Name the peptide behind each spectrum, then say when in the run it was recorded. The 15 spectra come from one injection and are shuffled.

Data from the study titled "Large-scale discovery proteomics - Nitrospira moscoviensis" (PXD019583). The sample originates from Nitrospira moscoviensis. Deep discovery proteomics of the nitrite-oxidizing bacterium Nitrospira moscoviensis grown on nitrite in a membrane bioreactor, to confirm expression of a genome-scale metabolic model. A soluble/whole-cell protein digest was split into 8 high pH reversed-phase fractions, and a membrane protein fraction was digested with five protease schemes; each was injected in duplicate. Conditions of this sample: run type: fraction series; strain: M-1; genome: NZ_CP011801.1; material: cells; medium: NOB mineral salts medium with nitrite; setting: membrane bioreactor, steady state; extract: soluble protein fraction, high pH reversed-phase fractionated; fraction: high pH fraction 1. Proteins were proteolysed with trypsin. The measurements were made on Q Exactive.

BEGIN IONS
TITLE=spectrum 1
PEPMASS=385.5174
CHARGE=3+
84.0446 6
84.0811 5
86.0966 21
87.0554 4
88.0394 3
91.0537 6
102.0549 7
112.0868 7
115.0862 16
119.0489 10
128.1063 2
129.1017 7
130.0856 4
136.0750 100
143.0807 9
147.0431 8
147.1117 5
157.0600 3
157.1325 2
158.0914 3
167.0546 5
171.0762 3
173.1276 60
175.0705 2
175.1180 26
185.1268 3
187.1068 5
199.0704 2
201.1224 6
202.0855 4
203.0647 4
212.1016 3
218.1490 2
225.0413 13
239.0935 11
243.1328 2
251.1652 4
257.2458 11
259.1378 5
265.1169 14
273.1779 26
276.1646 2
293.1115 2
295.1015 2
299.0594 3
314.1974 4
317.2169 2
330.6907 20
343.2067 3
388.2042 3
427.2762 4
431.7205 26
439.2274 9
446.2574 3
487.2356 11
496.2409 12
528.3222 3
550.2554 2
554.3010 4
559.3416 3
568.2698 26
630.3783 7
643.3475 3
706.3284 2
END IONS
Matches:
1. YESDDTIRR | 99%
Matched peaks:
Imm-E-H2O: 84.0446
Imm-L/I: 86.0966
Imm-D: 88.0394
Imm-E: 102.0549
Imm-R-NH3: 112.0868
Imm-Y: 136.0750
y(1)-NH3: 158.0914
internal SD-CO: 175.0705
y(1): 175.1180
internal SD: 203.0647
y(6)+++: 259.1378
a(2): 265.1169
y(4)++: 273.1779
b(2): 293.1115
y(5)++: 330.6907
y(6)++: 388.2042
y(3)-NH3: 427.2762
y(7)++: 431.7205
y(8)-H2O++: 487.2356
y(8)++: 496.2409
y(4)-NH3: 528.3222
y(5)-NH3: 643.3475
Eluted at 12.0 min

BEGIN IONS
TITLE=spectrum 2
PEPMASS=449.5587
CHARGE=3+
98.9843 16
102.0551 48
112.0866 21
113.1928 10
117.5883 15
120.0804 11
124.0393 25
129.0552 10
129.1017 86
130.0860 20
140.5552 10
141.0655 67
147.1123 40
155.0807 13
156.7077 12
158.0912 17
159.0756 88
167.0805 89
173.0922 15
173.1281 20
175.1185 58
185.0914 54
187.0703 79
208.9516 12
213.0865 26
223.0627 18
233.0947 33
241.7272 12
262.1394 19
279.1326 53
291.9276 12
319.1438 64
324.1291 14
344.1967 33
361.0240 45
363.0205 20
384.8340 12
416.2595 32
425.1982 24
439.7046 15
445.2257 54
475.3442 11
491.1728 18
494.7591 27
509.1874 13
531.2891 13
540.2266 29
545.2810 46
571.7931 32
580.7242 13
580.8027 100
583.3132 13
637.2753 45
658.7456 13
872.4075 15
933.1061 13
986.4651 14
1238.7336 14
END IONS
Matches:
1. GEATVSDRDLQR | 99%
Matched peaks:
Imm-E: 102.0551
Imm-R-NH3: 112.0866
y(1)-NH3: 158.0912
a(2): 159.0756
y(1): 175.1185
b(2): 187.0703
y(5)++: 344.1967
y(3): 416.2595
y(7)++: 445.2257
y(8)++: 494.7591
y(4): 531.2891
y(9)++: 545.2810
y(10)-H2O++: 571.7931
y(10)++: 580.8027
Eluted at 18.9 min

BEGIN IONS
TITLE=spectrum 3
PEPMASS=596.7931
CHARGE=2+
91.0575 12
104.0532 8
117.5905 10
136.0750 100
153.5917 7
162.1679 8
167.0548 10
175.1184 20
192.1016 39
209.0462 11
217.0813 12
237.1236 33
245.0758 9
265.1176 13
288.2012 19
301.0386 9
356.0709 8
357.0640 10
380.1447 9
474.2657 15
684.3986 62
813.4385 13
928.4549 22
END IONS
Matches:
1. YTDEPLGEIR | 99%
Matched peaks:
Imm-Y: 136.0750
y(1): 175.1184
internal TD: 217.0813
a(2): 237.1236
internal DE: 245.0758
b(2): 265.1176
y(2): 288.2012
b(3): 380.1447
y(4): 474.2657
y(6): 684.3986
y(7): 813.4385
y(8): 928.4549
Eluted at 44.7 min

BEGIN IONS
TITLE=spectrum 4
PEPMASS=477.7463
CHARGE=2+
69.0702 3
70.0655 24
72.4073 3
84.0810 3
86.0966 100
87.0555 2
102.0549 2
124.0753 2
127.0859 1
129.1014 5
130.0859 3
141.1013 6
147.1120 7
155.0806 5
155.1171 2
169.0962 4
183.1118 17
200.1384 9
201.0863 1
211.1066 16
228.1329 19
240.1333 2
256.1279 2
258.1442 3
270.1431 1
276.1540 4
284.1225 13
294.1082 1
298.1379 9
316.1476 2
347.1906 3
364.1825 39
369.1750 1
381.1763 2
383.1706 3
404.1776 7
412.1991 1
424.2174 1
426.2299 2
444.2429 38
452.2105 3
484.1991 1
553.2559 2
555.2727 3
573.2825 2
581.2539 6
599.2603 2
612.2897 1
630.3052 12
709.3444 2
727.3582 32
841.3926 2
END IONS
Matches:
1. INPGEPAEK | 99%
Matched peaks:
Imm-P: 70.0655
Imm-K-NH3: 84.0810
Imm-L/I: 86.0966
Imm-N: 87.0555
Imm-E: 102.0549
internal PG-CO: 127.0859
y(1)-H2O: 129.1014
y(1)-NH3: 130.0859
internal PA-CO: 141.1013
y(1): 147.1120
internal PG: 155.0806
internal PA: 169.0962
a(2): 200.1384
internal AE: 201.0863
b(2)-NH3: 211.1066
b(2): 228.1329
y(2)-H2O: 258.1442
y(2): 276.1540
internal PGE: 284.1225
internal EPA: 298.1379
y(3): 347.1906
y(7)++: 364.1825
internal PGEP: 381.1763
y(8)-H2O++: 412.1991
y(4)-H2O: 426.2299
y(4): 444.2429
internal PGEPA: 452.2105
y(5)-H2O: 555.2727
y(5): 573.2825
internal PGEPAE: 581.2539
y(6)-H2O: 612.2897
y(6): 630.3052
y(7)-H2O: 709.3444
y(7): 727.3582
y(8): 841.3926
Eluted at 11.6 min

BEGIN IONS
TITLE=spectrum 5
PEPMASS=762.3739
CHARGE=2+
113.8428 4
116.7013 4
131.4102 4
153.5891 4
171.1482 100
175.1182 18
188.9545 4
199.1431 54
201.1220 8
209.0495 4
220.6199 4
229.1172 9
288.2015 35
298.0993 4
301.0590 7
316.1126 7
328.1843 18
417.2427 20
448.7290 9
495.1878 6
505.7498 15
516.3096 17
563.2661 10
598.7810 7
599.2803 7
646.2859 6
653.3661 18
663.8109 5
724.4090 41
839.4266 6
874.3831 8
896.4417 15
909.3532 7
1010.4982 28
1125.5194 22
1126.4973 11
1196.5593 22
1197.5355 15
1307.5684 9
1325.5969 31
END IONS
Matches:
1. VVEADNGDAHVELR | 99%
Matched peaks:
a(2): 171.1482
y(1): 175.1182
b(2): 199.1431
internal VE-CO: 201.1220
internal VE: 229.1172
y(2): 288.2015
internal EAD-H2O: 298.0993
internal EAD: 316.1126
b(3): 328.1843
y(3): 417.2427
y(8)++: 448.7290
y(9)++: 505.7498
y(4): 516.3096
y(10)++: 563.2661
y(11)++: 598.7810
y(11)++ iso1: 599.2803
y(5): 653.3661
y(6): 724.4090
y(7): 839.4266
y(8): 896.4417
y(9): 1010.4982
y(10): 1125.5194
y(11): 1196.5593
y(12)-H2O: 1307.5684
y(12): 1325.5969
Eluted at 29.0 min

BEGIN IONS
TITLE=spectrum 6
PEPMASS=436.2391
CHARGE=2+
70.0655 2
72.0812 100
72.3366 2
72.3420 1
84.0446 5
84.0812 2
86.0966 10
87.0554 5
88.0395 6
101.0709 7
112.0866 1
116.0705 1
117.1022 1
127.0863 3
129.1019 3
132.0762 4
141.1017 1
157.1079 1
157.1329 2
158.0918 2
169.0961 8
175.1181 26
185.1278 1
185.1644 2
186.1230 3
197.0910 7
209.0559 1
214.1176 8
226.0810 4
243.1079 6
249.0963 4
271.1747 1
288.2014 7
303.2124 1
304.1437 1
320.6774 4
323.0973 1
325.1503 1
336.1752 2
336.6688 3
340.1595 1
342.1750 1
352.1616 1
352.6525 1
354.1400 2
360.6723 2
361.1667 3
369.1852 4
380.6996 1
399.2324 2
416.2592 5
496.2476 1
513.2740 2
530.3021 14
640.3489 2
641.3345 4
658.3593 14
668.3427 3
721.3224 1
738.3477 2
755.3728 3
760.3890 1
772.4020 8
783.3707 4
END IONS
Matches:
1. VNQNQLR | 99%
Matched peaks:
Imm-V: 72.0812
Imm-Q-NH3: 84.0446
Imm-L/I: 86.0966
Imm-N: 87.0554
Imm-Q: 101.0709
Imm-R-NH3: 112.0866
y(1)-H2O: 157.1079
y(1)-NH3: 158.0918
y(1): 175.1181
a(2): 186.1230
b(2)-NH3: 197.0910
b(2): 214.1176
internal NQ: 243.1079
y(2)-NH3: 271.1747
y(2): 288.2014
b(3)-NH3: 325.1503
b(3): 342.1750
y(3)-NH3: 399.2324
y(3): 416.2592
y(4)-NH3: 513.2740
y(4): 530.3021
y(5)-NH3: 641.3345
y(5): 658.3593
y(6)-NH3: 755.3728
y(6): 772.4020
Eluted at 7.8 min

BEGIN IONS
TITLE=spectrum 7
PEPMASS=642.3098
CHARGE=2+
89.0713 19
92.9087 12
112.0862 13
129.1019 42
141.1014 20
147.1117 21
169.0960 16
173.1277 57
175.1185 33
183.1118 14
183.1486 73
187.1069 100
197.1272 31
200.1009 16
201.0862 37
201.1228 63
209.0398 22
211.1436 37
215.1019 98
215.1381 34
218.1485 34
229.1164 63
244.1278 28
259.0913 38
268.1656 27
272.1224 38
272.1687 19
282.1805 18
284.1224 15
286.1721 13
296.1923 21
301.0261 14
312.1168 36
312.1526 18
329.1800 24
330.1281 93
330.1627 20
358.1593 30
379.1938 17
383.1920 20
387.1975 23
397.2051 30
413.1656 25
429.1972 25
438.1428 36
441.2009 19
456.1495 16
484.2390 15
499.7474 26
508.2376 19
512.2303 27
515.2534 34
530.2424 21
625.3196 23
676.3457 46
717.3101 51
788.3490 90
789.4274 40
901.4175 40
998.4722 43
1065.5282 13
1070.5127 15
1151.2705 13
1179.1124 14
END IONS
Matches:
1. DVAPLASDQPDR | 99%
Matched peaks:
Imm-R-NH3: 112.0862
y(1): 175.1185
a(2): 187.1069
b(2): 215.1019
internal VAP: 268.1656
internal APL: 282.1805
b(4): 383.1920
y(3): 387.1975
internal PLASD: 484.2390
y(9)++: 499.7474
y(4): 515.2534
y(6): 717.3101
y(7): 788.3490
Eluted at 32.6 min

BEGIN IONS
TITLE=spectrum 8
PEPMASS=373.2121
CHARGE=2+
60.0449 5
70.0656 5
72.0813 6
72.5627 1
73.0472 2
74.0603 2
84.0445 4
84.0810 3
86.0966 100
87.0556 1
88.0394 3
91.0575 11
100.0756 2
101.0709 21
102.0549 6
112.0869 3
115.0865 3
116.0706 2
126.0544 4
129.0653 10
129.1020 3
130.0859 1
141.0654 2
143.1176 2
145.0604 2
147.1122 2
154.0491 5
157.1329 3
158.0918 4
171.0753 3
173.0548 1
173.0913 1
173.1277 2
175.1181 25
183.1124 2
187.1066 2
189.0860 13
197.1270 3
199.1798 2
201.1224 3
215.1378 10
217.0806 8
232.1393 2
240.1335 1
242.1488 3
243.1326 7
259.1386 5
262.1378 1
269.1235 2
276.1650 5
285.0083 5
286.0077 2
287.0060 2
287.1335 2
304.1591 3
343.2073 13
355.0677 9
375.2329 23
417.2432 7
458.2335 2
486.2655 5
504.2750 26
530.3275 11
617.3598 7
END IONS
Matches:
1. GALEVTR | 95%
Matched peaks:
Imm-V: 72.0813
Imm-T: 74.0603
Imm-E-H2O: 84.0445
Imm-L/I: 86.0966
a(2): 101.0709
Imm-E: 102.0549
Imm-R-NH3: 112.0869
b(2): 129.0653
y(1)-NH3: 158.0918
internal VT-CO: 173.1277
y(1): 175.1181
internal VT-H2O: 183.1124
internal VT: 201.1224
internal LE-CO: 215.1378
b(3): 242.1488
internal LE: 243.1326
y(2)-NH3: 259.1386
y(2): 276.1650
y(3): 375.2329
y(4)-H2O: 486.2655
y(4): 504.2750
y(5): 617.3598
Eluted at 14.8 min

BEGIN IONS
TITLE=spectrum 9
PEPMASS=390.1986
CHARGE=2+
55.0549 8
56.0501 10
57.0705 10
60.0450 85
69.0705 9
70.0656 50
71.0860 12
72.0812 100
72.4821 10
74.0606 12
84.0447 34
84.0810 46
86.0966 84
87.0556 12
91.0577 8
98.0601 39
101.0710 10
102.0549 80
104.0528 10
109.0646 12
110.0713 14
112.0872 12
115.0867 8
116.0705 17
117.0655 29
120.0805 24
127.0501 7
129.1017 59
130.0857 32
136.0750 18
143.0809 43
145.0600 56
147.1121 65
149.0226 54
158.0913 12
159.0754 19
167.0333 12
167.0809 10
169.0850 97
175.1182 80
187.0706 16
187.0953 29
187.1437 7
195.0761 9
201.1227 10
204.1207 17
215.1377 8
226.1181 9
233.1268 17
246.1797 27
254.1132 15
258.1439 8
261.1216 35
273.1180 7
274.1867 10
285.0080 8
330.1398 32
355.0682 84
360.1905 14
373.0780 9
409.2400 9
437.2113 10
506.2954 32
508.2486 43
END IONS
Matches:
1. SGEPYVK | 95%
Matched peaks:
a(1): 60.0450
Imm-P: 70.0656
Imm-V: 72.0812
Imm-E-H2O: 84.0447
Imm-K-NH3: 84.0810
Imm-E: 102.0549
a(2): 117.0655
b(2)-H2O: 127.0501
y(1)-H2O: 129.1017
y(1)-NH3: 130.0857
Imm-Y: 136.0750
b(2): 145.0600
y(1): 147.1121
y(2): 246.1797
internal PYV: 360.1905
y(3): 409.2400
y(4): 506.2954
Eluted at 9.7 min

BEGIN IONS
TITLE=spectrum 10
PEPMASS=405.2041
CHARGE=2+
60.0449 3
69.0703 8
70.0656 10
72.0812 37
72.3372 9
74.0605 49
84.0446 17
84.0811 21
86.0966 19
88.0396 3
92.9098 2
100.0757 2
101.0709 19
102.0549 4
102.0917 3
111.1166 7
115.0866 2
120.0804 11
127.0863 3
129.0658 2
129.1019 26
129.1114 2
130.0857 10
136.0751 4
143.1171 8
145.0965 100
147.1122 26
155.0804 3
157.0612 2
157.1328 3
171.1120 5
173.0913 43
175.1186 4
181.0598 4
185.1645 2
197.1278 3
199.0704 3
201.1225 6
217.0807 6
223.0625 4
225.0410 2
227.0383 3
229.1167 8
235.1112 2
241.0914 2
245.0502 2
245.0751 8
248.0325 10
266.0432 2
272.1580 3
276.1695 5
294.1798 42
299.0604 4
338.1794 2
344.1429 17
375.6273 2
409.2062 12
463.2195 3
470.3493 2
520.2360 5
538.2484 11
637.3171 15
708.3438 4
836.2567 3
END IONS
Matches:
1. TAVEDFK | 99%
Matched peaks:
Imm-V: 72.0812
a(1): 74.0605
Imm-E-H2O: 84.0446
Imm-K-NH3: 84.0811
Imm-D: 88.0396
Imm-E: 102.0549
Imm-F: 120.0804
y(1)-H2O: 129.1019
y(1)-NH3: 130.0857
internal AV-CO: 143.1171
a(2): 145.0965
y(1): 147.1122
b(2)-H2O: 155.0804
internal AV: 171.1120
b(2): 173.0913
internal VE-CO: 201.1225
internal ED-CO: 217.0807
internal VE: 229.1167
internal ED: 245.0751
b(3): 272.1580
y(2)-H2O: 276.1695
y(2): 294.1798
internal VED: 344.1429
y(3): 409.2062
y(4)-H2O: 520.2360
y(4): 538.2484
y(5): 637.3171
Eluted at 20.0 min

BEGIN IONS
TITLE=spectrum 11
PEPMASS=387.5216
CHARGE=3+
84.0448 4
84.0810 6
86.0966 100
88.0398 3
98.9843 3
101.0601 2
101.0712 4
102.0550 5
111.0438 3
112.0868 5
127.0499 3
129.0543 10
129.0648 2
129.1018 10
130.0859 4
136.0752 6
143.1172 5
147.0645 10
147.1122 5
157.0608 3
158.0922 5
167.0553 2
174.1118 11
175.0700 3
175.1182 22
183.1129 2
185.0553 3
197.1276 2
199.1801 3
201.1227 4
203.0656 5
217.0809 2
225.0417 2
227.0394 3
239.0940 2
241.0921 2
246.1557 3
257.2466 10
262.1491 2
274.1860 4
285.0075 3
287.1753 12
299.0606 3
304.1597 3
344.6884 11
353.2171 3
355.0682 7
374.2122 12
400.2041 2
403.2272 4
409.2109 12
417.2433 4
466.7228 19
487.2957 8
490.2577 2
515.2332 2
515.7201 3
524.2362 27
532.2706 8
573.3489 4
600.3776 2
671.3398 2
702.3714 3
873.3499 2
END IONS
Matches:
1. IDDEDRIER | 99%
Matched peaks:
Imm-E-H2O: 84.0448
Imm-L/I: 86.0966
Imm-D: 88.0398
Imm-E: 102.0550
Imm-R-NH3: 112.0868
y(1)-NH3: 158.0922
y(1): 175.1182
a(2): 201.1227
y(4)++: 287.1753
y(2): 304.1597
y(5)++: 344.6884
y(6)-H2O++: 400.2041
y(6)++: 409.2109
y(3): 417.2433
y(7)++: 466.7228
y(8)-H2O++: 515.2332
y(8)-NH3++: 515.7201
y(8)++: 524.2362
y(4): 573.3489
y(5)-NH3: 671.3398
Eluted at 17.1 min

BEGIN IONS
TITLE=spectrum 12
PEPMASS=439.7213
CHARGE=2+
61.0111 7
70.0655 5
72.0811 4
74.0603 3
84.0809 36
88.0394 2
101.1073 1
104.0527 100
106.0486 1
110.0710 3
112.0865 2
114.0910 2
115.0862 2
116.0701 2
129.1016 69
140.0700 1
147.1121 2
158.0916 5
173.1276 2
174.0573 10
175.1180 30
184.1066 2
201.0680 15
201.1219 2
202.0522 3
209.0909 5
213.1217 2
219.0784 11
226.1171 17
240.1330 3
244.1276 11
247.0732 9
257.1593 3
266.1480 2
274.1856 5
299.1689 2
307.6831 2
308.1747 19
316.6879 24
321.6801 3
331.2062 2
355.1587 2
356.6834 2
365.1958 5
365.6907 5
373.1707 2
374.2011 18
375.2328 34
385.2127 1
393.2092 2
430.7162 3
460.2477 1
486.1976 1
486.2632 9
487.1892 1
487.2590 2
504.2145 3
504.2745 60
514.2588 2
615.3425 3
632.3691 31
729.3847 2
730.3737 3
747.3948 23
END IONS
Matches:
1. MDKETVR | 99%
Matched peaks:
Imm-V: 72.0811
Imm-T: 74.0603
Imm-K-NH3: 84.0809
Imm-D: 88.0394
Imm-K: 101.1073
Imm-M: 104.0527
Imm-R-NH3: 112.0865
y(1)-NH3: 158.0916
internal TV-CO: 173.1276
y(1): 175.1180
internal TV: 201.1219
a(2): 219.0784
y(4)-NH3++: 244.1276
b(2): 247.0732
y(2)-NH3: 257.1593
y(2): 274.1856
y(5)-H2O++: 307.6831
y(5)-NH3++: 308.1747
y(5)++: 316.6879
internal DKE-H2O: 355.1587
y(6)-H2O++: 365.1958
y(6)-NH3++: 365.6907
internal DKE: 373.1707
y(6)++: 374.2011
y(3): 375.2328
prec-H2O++: 430.7162
b(4)-H2O: 486.1976
y(4)-H2O: 486.2632
b(4): 504.2145
y(4): 504.2745
y(5)-NH3: 615.3425
y(5): 632.3691
y(6)-H2O: 729.3847
y(6)-NH3: 730.3737
y(6): 747.3948
Eluted at 0.0 min

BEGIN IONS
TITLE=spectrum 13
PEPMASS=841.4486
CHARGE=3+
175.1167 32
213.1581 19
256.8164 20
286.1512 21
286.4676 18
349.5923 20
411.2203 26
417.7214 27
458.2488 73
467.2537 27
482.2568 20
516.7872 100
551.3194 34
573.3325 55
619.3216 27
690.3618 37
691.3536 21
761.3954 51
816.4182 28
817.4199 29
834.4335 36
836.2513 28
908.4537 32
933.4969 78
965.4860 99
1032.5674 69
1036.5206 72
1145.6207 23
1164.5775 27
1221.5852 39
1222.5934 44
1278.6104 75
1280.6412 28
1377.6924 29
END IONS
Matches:
1. APLEAPPASVVIVGGGAAGFAAAEMLR | 98%
Matched peaks:
y(1): 175.1167
internal VI: 213.1581
b(4): 411.2203
b(5): 482.2568
internal PPASVV: 551.3194
y(5): 619.3216
y(6): 690.3618
y(7): 761.3954
b(9)-H2O: 816.4182
b(9)-H2O iso1: 817.4199
b(9): 834.4335
y(8): 908.4537
b(10): 933.4969
y(9): 965.4860
b(11): 1032.5674
y(10): 1036.5206
y(12): 1164.5775
y(13): 1221.5852
y(13) iso1: 1222.5934
y(14): 1278.6104
y(15): 1377.6924
Eluted at 101.7 min

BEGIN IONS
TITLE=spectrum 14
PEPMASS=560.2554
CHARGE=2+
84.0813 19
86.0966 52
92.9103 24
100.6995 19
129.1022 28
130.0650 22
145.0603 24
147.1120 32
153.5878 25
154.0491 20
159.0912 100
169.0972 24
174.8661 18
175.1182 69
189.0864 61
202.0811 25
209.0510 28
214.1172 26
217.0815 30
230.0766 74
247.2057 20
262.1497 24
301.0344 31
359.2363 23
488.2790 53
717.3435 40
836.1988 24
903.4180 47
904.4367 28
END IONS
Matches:
1. SEWNDEAIR | 99%
Matched peaks:
Imm-L/I: 86.0966
Imm-W: 159.0912
y(1): 175.1182
a(2): 189.0864
internal ND-CO: 202.0811
b(2): 217.0815
internal ND: 230.0766
y(3): 359.2363
y(4): 488.2790
y(6): 717.3435
y(7): 903.4180
Eluted at 36.1 min

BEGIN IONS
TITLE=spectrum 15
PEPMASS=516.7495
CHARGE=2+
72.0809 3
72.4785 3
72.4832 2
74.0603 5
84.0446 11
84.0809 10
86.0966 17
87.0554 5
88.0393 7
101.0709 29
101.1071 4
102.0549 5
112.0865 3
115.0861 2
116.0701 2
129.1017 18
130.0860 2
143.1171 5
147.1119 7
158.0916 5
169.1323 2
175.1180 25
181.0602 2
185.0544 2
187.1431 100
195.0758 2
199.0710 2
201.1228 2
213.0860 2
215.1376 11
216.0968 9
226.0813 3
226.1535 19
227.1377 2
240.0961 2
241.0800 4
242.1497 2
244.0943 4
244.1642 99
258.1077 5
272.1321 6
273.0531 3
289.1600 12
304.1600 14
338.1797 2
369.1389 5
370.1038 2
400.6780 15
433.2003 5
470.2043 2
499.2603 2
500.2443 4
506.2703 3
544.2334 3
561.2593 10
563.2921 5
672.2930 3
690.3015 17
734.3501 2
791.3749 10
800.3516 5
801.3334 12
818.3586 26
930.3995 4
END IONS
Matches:
1. TLQEQEER | 99%
Matched peaks:
a(1): 74.0603
Imm-E-H2O: 84.0446
Imm-L/I: 86.0966
Imm-Q: 101.0709
Imm-E: 102.0549
Imm-R-NH3: 112.0865
y(1)-NH3: 158.0916
y(1): 175.1180
a(2): 187.1431
b(2): 215.1376
internal QE-H2O: 240.0961
internal LQ: 242.1497
internal QE: 258.1077
y(2): 304.1600
y(6)-H2O++: 400.6780
y(3): 433.2003
y(4)-NH3: 544.2334
y(4): 561.2593
y(5)-H2O: 672.2930
y(5): 690.3015
y(6)-H2O: 800.3516
y(6)-NH3: 801.3334
y(6): 818.3586
Probably co-isolated: NEGGNGPAYR (2+), giving y(2) 338.1797, y(4) 506.2703, y(5) 563.2921, y(7) 734.3501, y(8) 791.3749
Eluted at 9.5 min